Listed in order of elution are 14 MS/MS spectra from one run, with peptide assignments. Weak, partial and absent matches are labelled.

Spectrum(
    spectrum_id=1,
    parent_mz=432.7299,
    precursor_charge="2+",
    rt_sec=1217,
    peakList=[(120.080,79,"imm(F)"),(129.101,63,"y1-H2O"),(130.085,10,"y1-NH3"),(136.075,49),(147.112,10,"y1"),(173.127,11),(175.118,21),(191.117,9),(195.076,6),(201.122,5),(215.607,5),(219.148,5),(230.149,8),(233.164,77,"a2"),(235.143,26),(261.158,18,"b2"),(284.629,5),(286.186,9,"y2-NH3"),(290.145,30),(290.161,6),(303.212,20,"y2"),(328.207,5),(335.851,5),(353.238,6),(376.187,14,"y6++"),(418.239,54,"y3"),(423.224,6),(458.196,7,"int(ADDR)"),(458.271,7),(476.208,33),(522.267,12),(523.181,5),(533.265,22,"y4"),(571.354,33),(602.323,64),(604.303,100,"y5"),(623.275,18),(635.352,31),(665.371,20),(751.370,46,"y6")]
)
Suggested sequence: LFADDRK (confidence 98%)
Modifications: none
Backbone bonds with an ion: 6 of 6
Protein match: Multicopper oxidase, type 3 (Fjoh_3078, A5FFC4)
Protein positions: 690-696
Protein's organism: Flavobacterium johnsoniae
Observed mass: 863.445 Da
Order not shown by the fragments: none

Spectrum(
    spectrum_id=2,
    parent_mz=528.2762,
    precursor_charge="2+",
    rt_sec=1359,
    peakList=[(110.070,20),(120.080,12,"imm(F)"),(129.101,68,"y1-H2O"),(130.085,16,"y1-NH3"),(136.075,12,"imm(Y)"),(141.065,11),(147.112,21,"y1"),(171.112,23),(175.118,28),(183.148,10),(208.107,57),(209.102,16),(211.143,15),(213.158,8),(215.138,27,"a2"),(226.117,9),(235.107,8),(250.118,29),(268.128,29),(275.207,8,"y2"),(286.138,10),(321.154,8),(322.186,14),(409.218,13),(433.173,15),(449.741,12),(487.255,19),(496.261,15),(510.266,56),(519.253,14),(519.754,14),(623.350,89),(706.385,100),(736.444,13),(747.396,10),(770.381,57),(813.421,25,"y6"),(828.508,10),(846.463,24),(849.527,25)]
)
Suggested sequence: LENYFNKK (confidence 55%) / anything else (confidence 45%)
Observed mass: 1054.538 Da

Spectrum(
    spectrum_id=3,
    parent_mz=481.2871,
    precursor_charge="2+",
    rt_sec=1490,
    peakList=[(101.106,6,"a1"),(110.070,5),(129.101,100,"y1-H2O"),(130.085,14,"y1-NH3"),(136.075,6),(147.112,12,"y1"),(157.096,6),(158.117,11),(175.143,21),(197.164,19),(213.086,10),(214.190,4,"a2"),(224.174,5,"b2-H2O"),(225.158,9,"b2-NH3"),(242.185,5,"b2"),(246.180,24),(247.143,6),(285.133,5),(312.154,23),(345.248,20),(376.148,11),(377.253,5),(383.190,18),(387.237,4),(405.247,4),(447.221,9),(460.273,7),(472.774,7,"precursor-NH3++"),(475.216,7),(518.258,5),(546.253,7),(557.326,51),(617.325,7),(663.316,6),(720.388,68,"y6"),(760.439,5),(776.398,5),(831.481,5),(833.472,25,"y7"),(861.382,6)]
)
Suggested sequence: KIFPESLK (confidence 60%) / anything else (confidence 40%)
Observed mass: 960.560 Da

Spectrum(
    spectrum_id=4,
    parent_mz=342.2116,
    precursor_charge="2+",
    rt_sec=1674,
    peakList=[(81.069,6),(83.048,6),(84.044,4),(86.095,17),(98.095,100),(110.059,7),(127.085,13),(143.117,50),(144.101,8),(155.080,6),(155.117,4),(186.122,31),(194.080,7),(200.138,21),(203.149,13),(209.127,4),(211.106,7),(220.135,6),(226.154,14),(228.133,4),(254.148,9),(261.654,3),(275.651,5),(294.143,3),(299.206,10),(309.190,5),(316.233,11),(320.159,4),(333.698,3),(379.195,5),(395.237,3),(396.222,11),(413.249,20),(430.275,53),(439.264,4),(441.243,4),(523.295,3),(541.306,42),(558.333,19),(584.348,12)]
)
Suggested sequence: unidentified
Observed mass: 682.409 Da

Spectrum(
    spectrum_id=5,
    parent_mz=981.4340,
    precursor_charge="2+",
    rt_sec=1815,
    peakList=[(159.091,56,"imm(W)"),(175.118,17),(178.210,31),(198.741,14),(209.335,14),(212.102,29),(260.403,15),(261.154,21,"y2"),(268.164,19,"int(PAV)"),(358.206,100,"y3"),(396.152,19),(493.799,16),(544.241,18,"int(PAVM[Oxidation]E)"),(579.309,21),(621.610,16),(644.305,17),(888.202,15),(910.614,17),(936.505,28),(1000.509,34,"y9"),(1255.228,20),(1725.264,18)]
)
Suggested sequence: GVWNDM[Oxidation]NEPAVM[Oxidation]EVPNK (confidence 60%) / anything else (confidence 40%)
Observed mass: 1960.853 Da

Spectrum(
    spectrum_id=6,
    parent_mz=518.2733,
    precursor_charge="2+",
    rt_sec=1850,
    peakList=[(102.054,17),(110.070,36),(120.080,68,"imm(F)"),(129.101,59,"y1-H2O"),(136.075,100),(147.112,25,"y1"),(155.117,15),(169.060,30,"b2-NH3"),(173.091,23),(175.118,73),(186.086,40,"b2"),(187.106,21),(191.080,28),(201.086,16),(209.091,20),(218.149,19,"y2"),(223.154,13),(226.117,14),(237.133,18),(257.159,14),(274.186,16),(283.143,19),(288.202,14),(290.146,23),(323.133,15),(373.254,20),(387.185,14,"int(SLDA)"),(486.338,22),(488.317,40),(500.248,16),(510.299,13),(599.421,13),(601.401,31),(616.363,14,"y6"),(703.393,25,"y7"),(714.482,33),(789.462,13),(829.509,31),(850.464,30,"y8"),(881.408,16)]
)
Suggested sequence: GQFSLDAVAK (confidence 90%)
Modifications: none
Backbone bonds with an ion: 5 of 9
Protein match: Glutamyl-tRNA reductase 1 (hemA1, A5FLE3)
Protein positions: 28-37
Protein's organism: Flavobacterium johnsoniae
Observed mass: 1034.532 Da
Order not shown by the fragments: G1-Q2, L5-V8

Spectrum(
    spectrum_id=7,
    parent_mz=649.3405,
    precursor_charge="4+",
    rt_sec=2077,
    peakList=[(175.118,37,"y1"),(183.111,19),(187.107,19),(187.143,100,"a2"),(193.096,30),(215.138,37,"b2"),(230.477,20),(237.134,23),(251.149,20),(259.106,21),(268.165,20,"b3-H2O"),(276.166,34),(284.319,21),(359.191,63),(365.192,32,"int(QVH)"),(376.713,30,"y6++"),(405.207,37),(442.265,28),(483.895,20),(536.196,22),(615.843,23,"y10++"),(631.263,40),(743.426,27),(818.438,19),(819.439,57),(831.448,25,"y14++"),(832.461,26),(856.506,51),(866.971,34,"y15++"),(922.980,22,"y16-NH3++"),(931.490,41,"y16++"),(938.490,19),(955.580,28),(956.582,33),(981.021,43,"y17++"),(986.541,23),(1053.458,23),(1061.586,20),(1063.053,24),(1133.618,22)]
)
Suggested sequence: TLAGQYVEAGFQVHILDLRNHGR (confidence 90%)
Modifications: none
Backbone bonds with an ion: 8 of 22
Protein match: Peptidase family S33-like protein (Fjoh_1699, A5FJ84)
Protein positions: 28-50
Protein's organism: Flavobacterium johnsoniae
Observed mass: 2593.333 Da
Order not shown by the fragments: T1-L2, A3-Y6, G10-V13, H14-D17, L18-G22

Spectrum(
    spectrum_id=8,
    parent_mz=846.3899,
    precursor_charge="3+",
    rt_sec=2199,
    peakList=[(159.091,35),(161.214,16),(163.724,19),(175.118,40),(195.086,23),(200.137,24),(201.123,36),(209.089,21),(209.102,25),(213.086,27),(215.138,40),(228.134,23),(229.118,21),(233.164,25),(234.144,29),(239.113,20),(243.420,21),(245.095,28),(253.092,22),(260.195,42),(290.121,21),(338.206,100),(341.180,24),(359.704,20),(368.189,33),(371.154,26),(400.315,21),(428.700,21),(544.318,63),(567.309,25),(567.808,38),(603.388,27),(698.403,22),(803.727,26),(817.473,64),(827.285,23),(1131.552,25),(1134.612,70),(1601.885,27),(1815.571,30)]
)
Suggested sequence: unassigned
Observed mass: 2536.148 Da

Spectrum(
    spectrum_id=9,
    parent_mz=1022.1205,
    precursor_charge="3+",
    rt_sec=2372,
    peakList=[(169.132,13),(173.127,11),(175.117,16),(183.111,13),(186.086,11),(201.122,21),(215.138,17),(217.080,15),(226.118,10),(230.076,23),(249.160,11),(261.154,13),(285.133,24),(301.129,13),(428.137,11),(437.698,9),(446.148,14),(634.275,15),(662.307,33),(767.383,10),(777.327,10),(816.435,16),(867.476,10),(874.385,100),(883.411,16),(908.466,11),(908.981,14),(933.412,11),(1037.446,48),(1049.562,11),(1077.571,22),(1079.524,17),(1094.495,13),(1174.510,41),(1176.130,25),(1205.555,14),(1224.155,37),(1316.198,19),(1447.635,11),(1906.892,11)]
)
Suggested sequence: no reliable match
Observed mass: 3063.340 Da

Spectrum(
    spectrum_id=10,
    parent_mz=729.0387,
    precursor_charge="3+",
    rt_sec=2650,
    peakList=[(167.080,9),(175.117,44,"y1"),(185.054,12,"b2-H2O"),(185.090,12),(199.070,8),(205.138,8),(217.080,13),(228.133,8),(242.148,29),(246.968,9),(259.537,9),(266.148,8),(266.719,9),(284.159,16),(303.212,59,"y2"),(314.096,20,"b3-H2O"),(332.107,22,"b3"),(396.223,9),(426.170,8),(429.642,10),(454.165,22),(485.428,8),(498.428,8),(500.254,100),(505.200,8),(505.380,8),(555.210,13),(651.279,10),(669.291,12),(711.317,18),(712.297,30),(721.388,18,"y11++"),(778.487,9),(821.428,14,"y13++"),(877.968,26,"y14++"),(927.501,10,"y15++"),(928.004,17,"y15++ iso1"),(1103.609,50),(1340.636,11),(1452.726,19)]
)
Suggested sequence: DSEVLAELREYLTTFDKR (confidence 90%)
Modifications: none
Backbone bonds with an ion: 6 of 17
Protein match: Pectate lyase superfamily protein domain-containing protein (Fjoh_4192, A5FC72)
Protein positions: 137-154
Protein's organism: Flavobacterium johnsoniae
Observed mass: 2184.094 Da
Order not shown by the fragments: D1-E3, A6-E7, L8-D16

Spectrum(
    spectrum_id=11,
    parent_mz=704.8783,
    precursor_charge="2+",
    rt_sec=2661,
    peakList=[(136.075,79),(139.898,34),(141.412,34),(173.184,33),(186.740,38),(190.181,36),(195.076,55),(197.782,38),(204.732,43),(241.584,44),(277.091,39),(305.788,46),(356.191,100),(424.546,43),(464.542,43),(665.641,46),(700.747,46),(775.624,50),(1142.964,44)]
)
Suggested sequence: no peptide assigned
Observed mass: 1407.742 Da

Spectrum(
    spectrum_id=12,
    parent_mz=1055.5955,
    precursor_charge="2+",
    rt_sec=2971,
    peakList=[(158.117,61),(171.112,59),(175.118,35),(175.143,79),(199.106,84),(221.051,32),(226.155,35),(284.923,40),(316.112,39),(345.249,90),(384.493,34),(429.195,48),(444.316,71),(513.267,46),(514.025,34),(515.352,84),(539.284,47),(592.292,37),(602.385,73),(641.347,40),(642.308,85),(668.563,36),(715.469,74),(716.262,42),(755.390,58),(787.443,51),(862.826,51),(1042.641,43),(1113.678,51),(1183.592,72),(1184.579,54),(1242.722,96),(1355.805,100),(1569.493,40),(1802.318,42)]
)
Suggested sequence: unidentified
Observed mass: 2109.176 Da

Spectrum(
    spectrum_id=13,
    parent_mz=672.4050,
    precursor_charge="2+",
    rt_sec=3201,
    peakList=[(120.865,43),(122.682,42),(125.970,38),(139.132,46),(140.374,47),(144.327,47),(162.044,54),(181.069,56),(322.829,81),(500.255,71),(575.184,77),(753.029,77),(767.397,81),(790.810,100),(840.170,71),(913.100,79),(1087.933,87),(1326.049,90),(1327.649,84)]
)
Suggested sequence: no reliable match
Observed mass: 1342.795 Da

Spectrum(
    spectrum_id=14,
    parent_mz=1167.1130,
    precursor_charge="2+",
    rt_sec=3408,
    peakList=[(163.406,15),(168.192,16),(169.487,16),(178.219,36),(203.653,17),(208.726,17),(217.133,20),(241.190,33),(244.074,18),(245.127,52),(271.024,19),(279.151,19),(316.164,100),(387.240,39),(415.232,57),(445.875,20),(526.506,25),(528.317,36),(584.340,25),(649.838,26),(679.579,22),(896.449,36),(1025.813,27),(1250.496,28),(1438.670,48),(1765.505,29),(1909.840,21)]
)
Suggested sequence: no peptide assigned
Observed mass: 2332.211 Da

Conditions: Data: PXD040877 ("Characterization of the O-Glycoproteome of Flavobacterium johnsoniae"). The biological source of the sample is Flavobacterium johnsoniae UW101. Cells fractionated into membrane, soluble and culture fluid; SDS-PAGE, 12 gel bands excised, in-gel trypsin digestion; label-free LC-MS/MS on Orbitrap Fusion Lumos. The sample: strain: UW101; material: soluble fraction; extract: SDS-PAGE gel bands, trypsin digest. Proteolytic enzyme: trypsin. Measured on Orbitrap Fusion Lumos.